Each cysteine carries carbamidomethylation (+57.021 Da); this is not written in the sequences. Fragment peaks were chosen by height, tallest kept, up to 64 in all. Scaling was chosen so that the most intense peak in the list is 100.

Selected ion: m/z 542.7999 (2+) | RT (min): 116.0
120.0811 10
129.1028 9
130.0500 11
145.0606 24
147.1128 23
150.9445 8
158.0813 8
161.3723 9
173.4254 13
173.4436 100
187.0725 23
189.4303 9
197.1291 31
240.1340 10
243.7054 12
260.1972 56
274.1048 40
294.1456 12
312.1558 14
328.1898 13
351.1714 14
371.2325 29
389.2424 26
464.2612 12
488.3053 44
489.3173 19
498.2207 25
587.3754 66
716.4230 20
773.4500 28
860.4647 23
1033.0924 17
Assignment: [Gln->pyro-Glu]-QLSGEVVELK 0.99
Chemical formula: C48H81N11O17
Calculated mass: 1083.5812 Da
Bond coverage: 8 of 9
From protein: Centrosomal protein of 72 kDa (Cep72, Q9D3R3)
Protein positions: 562-571
Organism: Mus musculus
Measured neutral mass: 1083.585 Da
Stretches of unproven order: Q1-L2
Assignments: y_1-H2O+ = 129.1028, SG internal = 145.0606, y_1+ = 147.1128, GE internal = 187.0725, a_2+ = 197.1291, y_2+ = 260.1972, SGE internal = 274.1048, b_3-H2O+ = 294.1456, b_3+ = 312.1558, EVV internal = 328.1898, b_4-H2O+ = 351.1714, y_3-H2O+ = 371.2325, y_3+ = 389.2424, y_4+ = 488.3053, b_5+ = 498.2207, y_5+ = 587.3754, y_6+ = 716.4230, y_7+ = 773.4500, y_8+ = 860.4647

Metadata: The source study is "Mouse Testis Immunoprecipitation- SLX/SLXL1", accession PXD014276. Material from Mus musculus was analysed. Immunoprecipitation of SLX/SLXL1 from mouse testis lysate followed by mass spectrometry. Testes from wild type, Slx knockout, Slxl1 knockout and double knockout males were compared to identify interacting proteins. Testis lysate IP with SLX/SLXL1 antibody on protein A Dynabeads, on-bead trypsin digestion, C18 desalting, nano LC (C18 50 cm, 180 min gradient), Orbitrap Fusion, data-dependent CID. Sample details: material: testis lysate; treatment: SLX/SLXL1 antibody immunoprecipitation. Proteolysis: trypsin. Fragmentation mode: HCD.